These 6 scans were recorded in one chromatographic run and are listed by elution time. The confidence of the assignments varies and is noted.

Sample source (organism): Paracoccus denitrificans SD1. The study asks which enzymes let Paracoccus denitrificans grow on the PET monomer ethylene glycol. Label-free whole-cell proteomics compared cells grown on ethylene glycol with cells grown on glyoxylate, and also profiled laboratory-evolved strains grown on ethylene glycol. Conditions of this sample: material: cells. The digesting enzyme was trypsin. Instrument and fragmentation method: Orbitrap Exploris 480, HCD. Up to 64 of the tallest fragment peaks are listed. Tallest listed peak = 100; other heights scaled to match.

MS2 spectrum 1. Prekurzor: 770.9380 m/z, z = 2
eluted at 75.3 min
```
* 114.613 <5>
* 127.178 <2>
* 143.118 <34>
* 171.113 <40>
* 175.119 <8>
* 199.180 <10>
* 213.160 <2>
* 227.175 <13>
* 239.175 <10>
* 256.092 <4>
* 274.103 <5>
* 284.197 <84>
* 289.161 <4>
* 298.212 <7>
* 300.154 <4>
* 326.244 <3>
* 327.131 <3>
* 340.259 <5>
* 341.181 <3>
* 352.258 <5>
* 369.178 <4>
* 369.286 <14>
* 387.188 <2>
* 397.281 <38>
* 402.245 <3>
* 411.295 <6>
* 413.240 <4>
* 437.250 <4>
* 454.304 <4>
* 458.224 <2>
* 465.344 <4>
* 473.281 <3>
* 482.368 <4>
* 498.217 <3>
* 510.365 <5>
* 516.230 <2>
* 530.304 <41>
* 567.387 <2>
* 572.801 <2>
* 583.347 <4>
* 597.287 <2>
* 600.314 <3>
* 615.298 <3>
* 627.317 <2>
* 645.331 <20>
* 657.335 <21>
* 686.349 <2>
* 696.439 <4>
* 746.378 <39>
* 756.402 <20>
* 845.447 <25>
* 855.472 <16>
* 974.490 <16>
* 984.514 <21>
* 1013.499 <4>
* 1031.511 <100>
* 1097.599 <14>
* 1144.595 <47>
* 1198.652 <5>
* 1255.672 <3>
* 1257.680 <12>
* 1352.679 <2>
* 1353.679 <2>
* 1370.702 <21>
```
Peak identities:
| m/z | ion |
|---|---|
| 175.12 | y1 +R |
| 289.16 | y2 +N |
| 402.25 | y3 +L |
| 473.28 | y4 +A |
| 530.30 | y5 +G |
| 645.33 | y6 +N(+0.98) |
| 746.38 | y7 +T |
| 845.45 | y8 +V |
| 974.49 | y9 +E |
| 1031.51 | y10 +G |
| 1144.60 | y11 +L |
| 572.80 | y11^2 |
| 1257.68 | y12 +L |
| 171.11 | b2 +AV |
| 284.20 | b3 +L |
| 397.28 | b4 +L |
| 510.37 | b5 +L |
| 567.39 | b6 +G |
| 1013.50 | y10-H2O |
| 143.12 | a2 |
| 369.29 | a4 |
| 482.37 | a5 |
| 199.18 | internal LL-CO |
| 213.16 | internal VL |
| 227.18 | internal LL |
| 256.09 | internal TN(+0.98)G-H2O |
| 274.10 | internal TN(+0.98)G |
| 300.15 | internal LGE |
| 326.24 | internal VLL |
| 340.26 | internal LLL |
| 387.19 | internal GEVT |
| 413.24 | internal LLGE |
Possible identities: {"AVLLLGEVTN(+0.98)GALNR": "99%"}
PTMs: deamidation on N10; Molecular formula: C67H117N19O22; Error: -0.4 ppm; Matched intensity: 74%; Taxon: Paracoccus denitrificans

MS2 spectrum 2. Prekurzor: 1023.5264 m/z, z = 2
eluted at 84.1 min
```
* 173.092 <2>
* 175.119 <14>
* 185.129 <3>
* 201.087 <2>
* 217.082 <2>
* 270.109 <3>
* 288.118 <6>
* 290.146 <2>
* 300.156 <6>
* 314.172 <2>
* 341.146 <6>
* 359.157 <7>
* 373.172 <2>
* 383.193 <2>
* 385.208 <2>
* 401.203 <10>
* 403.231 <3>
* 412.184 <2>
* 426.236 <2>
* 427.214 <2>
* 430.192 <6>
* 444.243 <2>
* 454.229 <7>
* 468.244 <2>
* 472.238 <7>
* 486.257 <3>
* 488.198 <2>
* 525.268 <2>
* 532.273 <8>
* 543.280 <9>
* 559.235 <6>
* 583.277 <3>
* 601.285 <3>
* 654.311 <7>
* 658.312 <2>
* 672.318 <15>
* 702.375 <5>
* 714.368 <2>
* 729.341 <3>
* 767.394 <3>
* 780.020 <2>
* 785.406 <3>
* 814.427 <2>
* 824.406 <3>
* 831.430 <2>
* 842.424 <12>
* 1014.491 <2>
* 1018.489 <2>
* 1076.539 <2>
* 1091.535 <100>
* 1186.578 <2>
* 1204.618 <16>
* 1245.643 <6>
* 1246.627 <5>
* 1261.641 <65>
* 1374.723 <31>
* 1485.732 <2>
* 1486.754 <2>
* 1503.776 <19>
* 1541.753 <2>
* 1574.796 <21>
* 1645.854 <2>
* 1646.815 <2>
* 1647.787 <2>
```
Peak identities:
| m/z | ion |
|---|---|
| 175.12 | y1 +R |
| 290.15 | y2 +D |
| 403.23 | y3 +L |
| 532.27 | y4 +E |
| 702.38 | y6 +AV |
| 831.43 | y7 +E |
| 1091.54 | y9 +P(+15.99)F |
| 1204.62 | y10 +L |
| 1261.64 | y11 +G |
| 1374.72 | y12 +L |
| 1503.78 | y13 +E |
| 1574.80 | y14 +A |
| 1645.85 | y15 +A |
| 185.13 | b2 +LA |
| 300.16 | b3 +D |
| 401.20 | b4 +T |
| 472.24 | b5 +A |
| 543.28 | b6 +A |
| 672.32 | b7 +E |
| 785.41 | b8 +L |
| 842.42 | b9 +G |
| 1486.75 | y13-NH3 |
| 814.43 | y15-H2O^2 |
| 383.19 | b4-H2O |
| 454.23 | b5-H2O |
| 525.27 | b6-H2O |
| 654.31 | b7-H2O |
| 767.39 | b8-H2O |
| 824.41 | b9-H2O |
| 444.24 | a5 |
| 173.09 | internal TA |
| 201.09 | internal AE |
| 217.08 | internal DT |
| 270.11 | internal ADT-H2O |
| 288.12 | internal ADT |
| 314.17 | internal AEL |
| 359.16 | internal ADTA |
| 373.17 | internal TAAE |
| 385.21 | internal AAEL |
Possible identities: {"LADTAAELGLP(+15.99)FEAVELDR": "75%"}

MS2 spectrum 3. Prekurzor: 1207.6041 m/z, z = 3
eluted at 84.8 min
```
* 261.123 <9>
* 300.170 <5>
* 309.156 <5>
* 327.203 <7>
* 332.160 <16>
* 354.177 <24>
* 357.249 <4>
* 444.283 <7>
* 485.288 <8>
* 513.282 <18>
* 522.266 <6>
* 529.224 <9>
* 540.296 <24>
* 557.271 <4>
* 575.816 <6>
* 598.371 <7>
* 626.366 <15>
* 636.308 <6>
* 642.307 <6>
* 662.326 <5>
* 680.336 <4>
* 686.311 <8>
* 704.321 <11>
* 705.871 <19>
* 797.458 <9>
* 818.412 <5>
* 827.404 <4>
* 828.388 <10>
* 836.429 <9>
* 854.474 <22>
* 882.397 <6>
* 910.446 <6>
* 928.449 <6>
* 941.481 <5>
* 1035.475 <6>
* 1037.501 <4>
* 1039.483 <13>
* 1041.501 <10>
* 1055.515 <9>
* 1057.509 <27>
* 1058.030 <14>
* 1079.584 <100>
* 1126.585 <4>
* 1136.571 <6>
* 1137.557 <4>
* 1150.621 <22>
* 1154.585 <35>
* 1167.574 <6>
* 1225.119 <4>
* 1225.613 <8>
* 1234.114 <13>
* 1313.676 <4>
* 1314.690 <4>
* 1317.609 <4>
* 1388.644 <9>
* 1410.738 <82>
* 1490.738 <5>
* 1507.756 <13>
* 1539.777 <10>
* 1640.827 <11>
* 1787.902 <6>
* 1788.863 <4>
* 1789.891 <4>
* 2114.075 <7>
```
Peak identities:
| m/z | ion |
|---|---|
| 357.25 | y3 +LPK |
| 444.28 | y4 +S |
| 797.46 | y7 +PQQ |
| 854.47 | y8 +G |
| 1079.58 | y10 +PQ |
| 540.30 | y10^2 |
| 1150.62 | y11 +A |
| 575.82 | y11^2 |
| 1313.68 | y12 +Y |
| 1410.74 | y13 +P |
| 705.87 | y13^2 |
| 1539.78 | y14 +E |
| 1640.83 | y15 +T |
| 1787.90 | y16 +F |
| 1234.11 | y23^2 |
| 327.20 | b4 |
| 513.28 | b5 +W |
| 626.37 | b6 +I |
| 1055.52 | b10 |
| 1154.59 | b11 +V |
| 1507.76 | b14 +PQQ |
| 1225.12 | y23-H2O^2 |
| 1225.61 | y23-NH3^2 |
| 1037.50 | b10-H2O |
| 1136.57 | b11-H2O |
| 1137.56 | b11-NH3 |
| 1490.74 | b14-NH3 |
| 485.29 | a5 |
| 598.37 | a6 |
| 1126.59 | a11 |
| 261.12 | internal PY |
| 300.17 | internal LW |
| 332.16 | internal PYA |
| 354.18 | internal PQQ |
| 522.27 | internal PQQPA |
| 557.27 | internal PYAPQ |
| 636.31 | internal PQGPQQ |
| 1314.69 | y12 M+1 |
Possible identities: {"GGVLWIN(+0.98)GQEVPQQPAGTFTEPYAPQGPQQSLPK": "95%"}
PTMs: deamidation on N7; Molecular formula: C164H246N42O51; Error: -1.2 ppm; Matched intensity: 73%; Taxon: Paracoccus denitrificans

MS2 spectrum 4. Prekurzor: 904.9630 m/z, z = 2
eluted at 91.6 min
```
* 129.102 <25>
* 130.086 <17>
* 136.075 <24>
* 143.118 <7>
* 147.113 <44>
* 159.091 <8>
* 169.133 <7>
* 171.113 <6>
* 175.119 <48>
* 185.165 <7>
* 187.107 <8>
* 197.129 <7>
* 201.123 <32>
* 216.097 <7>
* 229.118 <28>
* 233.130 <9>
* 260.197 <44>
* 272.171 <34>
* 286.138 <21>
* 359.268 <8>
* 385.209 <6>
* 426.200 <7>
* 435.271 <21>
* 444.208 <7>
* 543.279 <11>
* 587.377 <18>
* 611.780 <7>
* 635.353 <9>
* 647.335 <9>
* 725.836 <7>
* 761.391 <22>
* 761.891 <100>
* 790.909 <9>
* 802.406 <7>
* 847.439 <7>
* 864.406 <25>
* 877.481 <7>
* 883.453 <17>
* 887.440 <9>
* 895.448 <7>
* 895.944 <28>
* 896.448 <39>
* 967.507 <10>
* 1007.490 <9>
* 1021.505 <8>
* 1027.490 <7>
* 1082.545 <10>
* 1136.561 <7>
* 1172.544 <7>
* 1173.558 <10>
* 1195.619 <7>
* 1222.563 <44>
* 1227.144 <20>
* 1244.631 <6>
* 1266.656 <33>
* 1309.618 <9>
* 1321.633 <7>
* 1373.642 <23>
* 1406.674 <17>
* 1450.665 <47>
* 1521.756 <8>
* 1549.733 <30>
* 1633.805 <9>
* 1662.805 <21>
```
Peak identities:
| m/z | ion |
|---|---|
| 147.11 | y1 +K |
| 260.20 | y2 +L |
| 359.27 | y3 +V |
| 587.38 | y5 +VE |
| 1082.55 | y10 |
| 1195.62 | y11 +L |
| 1266.66 | y12 +A |
| 790.91 | y15^2 +TNV |
| 229.12 | b2 +DI |
| 444.21 | b4 +TN |
| 543.28 | b5 +V |
| 864.41 | b8 +ALD(+21.98) |
| 1222.56 | b12 |
| 1321.63 | b13 +V |
| 1450.67 | b14 +E |
| 1549.73 | b15 +V |
| 1662.81 | b16 +L |
| 129.10 | y1-H2O |
| 130.09 | y1-NH3 |
| 426.20 | b4-H2O |
| 201.12 | a2 |
| 896.45 | precursor-NH3^2 |
| 143.12 | internal VA-CO |
| 171.11 | internal VA |
| 216.10 | internal TN |
Possible identities: {"DITNVALDAATDVEVLK, carrying a sodium ion in place of a proton (+21.982 Da) at an undetermined site": "90%"}
Taxon: Paracoccus denitrificans

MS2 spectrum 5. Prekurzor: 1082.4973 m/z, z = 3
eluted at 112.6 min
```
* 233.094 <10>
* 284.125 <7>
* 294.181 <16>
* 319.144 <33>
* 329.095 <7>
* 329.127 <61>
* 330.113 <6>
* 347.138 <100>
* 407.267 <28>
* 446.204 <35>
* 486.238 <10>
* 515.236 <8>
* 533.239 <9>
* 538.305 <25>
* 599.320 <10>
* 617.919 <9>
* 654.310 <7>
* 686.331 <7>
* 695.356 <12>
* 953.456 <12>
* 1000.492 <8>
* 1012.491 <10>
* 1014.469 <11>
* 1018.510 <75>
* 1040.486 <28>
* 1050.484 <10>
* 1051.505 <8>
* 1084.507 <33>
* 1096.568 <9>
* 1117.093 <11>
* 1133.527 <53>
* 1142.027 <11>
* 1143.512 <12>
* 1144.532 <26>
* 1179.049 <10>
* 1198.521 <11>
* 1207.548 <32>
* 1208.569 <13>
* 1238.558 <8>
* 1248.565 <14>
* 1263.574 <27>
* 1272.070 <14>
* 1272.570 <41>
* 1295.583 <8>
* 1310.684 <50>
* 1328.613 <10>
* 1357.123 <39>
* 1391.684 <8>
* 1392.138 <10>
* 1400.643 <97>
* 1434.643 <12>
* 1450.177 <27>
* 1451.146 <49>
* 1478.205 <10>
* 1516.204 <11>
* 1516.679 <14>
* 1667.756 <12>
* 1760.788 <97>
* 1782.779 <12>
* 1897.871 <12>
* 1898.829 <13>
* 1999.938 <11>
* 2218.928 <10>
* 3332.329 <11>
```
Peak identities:
| m/z | ion |
|---|---|
| 294.18 | y2 +FK |
| 407.27 | y3 +L |
| 538.31 | y4 +M |
| 1018.51 | y8 |
| 1133.53 | y9 +N(+0.98) |
| 1248.57 | y10 +D |
| 1434.64 | y11 +W |
| 1760.79 | y14 +PTQ |
| 1897.87 | y15 +H |
| 1050.48 | y17^2 +TT |
| 1143.51 | y18^2 +W |
| 1179.05 | y19^2 +A |
| 1207.55 | y20^2 +G |
| 1272.07 | y21^2 +E |
| 1328.61 | y22^2 +L |
| 1357.12 | y23^2 +G |
| 1400.64 | y24^2 +S |
| 1450.18 | y25^2 +V |
| 347.14 | b3 +NTM |
| 446.20 | b4 +V |
| 533.24 | b5 +S |
| 1000.49 | y8-H2O |
| 1263.57 | y21-NH3^2 |
| 1392.14 | y24-NH3^2 |
| 329.13 | b3-H2O |
| 330.11 | b3-NH3 |
| 515.24 | b5-H2O |
| 319.14 | a3 |
| 233.09 | internal TM |
| 1272.57 | y21^2 M+1 |
Possible identities: {"NTMVSGLEGAWTTHPTQWDN(+0.98)GFFEMLFK": "99%"}
PTMs: deamidation on N20; Molecular formula: C148H209N35O44S2; Error: +2.1 ppm; Matched intensity: 66%; Taxon: Paracoccus denitrificans

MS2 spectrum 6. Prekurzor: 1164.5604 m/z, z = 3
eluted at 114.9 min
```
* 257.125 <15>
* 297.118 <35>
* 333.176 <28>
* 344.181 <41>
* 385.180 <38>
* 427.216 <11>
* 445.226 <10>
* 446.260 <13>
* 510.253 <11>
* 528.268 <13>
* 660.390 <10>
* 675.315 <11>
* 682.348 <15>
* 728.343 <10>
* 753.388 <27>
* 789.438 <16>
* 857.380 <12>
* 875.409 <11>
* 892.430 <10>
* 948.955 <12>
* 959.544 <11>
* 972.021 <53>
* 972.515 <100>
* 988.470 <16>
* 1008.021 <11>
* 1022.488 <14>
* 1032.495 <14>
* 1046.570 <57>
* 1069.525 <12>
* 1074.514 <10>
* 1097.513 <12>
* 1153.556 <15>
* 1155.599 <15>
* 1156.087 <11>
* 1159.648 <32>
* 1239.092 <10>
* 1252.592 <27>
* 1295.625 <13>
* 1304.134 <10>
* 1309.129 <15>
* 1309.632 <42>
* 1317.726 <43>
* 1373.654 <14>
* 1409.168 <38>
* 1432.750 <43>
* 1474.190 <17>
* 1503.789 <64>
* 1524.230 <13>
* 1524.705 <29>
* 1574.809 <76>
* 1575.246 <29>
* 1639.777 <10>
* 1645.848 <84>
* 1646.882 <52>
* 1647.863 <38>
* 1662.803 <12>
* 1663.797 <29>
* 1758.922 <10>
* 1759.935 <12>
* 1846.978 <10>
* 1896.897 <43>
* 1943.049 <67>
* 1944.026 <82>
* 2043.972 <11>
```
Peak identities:
| m/z | ion |
|---|---|
| 1662.80 | y15 |
| 1896.90 | y17 +PH |
| 948.96 | y17^2 |
| 2043.97 | y18 +F |
| 1022.49 | y18^2 |
| 1252.59 | y22^2 |
| 1309.13 | y23^2 +L |
| 1373.65 | y24^2 +E |
| 1409.17 | y25^2 +A |
| 1524.23 | y27^2 +TE |
| 344.18 | b3 +TLE |
| 445.23 | b4 +T |
| 675.32 | b6 +TE |
| 875.41 | b8 +AE |
| 988.47 | b9 +L |
| 427.22 | b4-H2O |
| 528.27 | b5-H2O |
| 728.34 | b7-H2O |
| 857.38 | b8-H2O |
| 1309.63 | y23^2 M+1 |
Possible identities: {"TLETTEAELMETVFPHPTLSEMLHEATLSAY": "90%"}
PTMs: none; Molecular formula: C154H239N35O53S2; Error: +2.0 ppm; Matched intensity: 23%; Taxon: Paracoccus denitrificans